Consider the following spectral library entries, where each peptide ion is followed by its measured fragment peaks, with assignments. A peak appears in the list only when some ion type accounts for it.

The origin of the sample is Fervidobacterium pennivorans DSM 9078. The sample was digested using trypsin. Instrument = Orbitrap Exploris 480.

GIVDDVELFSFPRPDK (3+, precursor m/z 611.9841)
1235.648 ... 163 y(10); 1106.595 ... 197 y(9); 993.514 ... 390 y(8); 846.444 ... 301 y(7); 782.884 ... 47 y(13) 2+
759.411 ... 106 y(6); 725.371 ... 32 y(12) 2+; 667.852 ... 28 y(11) 2+; 618.324 ... 36 y(10) 2+; 553.806 ... 35 y(9) 2+
497.260 ... 33 y(8) 2+; 429.199 ... 26 internal VDDV; 359.190 ... 25 y(3); 344.145 ... 49 internal DVE; 342.202 ... 34 internal VEL
330.130 ... 243 internal VDD; 243.133 ... 42 internal EL; 235.107 ... 28 internal FS; 231.061 ... 56 internal DD; 229.118 ... 97 internal VE
215.139 ... 76 internal EL-CO; 215.102 ... 110 internal VD; 207.112 ... 28 internal FS-CO; 201.124 ... 41 internal VE-CO; 187.107 ... 104 internal VD-CO
171.113 ... 288 b(2); 147.113 ... 46 y(1); 143.118 ... 999 a(2); 130.087 ... 26 y(1)-NH3; 129.102 ... 127 y(1)-H2O
120.081 ... 213 Imm-F
P(correct): 0.99